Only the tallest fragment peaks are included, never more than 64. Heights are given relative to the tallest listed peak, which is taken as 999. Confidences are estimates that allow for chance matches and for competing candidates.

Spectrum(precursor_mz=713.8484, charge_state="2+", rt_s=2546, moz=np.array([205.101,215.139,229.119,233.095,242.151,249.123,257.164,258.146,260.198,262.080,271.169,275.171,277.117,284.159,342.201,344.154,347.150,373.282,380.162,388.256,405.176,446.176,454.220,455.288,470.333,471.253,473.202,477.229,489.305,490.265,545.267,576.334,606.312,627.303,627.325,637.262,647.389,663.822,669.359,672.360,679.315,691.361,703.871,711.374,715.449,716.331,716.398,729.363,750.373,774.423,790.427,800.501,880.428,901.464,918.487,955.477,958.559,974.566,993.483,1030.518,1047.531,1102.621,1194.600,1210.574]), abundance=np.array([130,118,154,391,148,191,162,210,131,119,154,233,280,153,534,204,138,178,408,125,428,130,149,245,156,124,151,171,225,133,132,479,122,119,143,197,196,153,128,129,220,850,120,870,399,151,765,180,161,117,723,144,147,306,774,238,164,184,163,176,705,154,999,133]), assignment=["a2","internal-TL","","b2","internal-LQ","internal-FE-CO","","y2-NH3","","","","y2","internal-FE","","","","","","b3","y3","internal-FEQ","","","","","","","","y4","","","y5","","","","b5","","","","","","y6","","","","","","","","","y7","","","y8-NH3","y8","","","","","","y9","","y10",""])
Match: TMFEQVDSTLQK, confident, 99%
Modifications: none
Precursor error: +0.9 ppm
Intensity explained: 47%
Bond coverage: 9 of 11
Neutral mass: 1425.682 Da

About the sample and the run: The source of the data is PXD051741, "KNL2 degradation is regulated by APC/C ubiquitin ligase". Species sampled: Arabidopsis thaliana. Conditions of this sample: extract: IgG bead affinity purification, in-gel tryptic digest. Digested with trypsin. MS used: maXis.